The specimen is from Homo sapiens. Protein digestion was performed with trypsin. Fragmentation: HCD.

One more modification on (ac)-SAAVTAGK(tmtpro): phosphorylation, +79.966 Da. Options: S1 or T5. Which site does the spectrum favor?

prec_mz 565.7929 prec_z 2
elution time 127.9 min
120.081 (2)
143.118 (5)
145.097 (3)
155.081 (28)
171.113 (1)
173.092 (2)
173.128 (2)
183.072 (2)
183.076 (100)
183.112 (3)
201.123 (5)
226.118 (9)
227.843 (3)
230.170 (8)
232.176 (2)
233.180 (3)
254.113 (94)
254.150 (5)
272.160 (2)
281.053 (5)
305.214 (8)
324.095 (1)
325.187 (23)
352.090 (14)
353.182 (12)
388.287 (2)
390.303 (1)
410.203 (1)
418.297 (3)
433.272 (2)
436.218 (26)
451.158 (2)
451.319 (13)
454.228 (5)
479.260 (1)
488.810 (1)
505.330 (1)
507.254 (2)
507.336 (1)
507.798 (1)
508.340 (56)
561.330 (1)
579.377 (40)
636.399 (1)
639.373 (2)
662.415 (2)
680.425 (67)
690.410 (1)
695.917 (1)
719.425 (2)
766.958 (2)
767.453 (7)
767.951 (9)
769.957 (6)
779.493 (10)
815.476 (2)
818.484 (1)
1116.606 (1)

The modification sits at S1, so the peptide is (ac)-S(ph)AAVTAGK(tmtpro). Compatible with b3 at 352.090, y4 at 680.425 and y5 at 779.493: S1. Not compatible: T5.

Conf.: 99%
Ions assigned: 183.08 [b2-H3PO4], 254.11 [b3-H3PO4], 680.43 [y4], 508.34 [y2], 579.38 [y3], 155.08 [int TA-H2O], 352.09 [b3], 451.32 [y1], 353.18 [b4-H3PO4], 779.49 [y5], 305.21 [tag ion], 254.15 [int AVT-H2O], 201.12 [int VT], 281.05 [b2], 143.12 [int AV-CO], 454.23 [b5-H3PO4], 145.10 [int TA-CO], 183.11 [int VT-H2O], 662.42 [y4-H2O], 173.13 [int VT-CO], 451.16 [b4], 272.16 [int AVT], 173.09 [int TA], 171.11 [int AV], 324.10 [a3]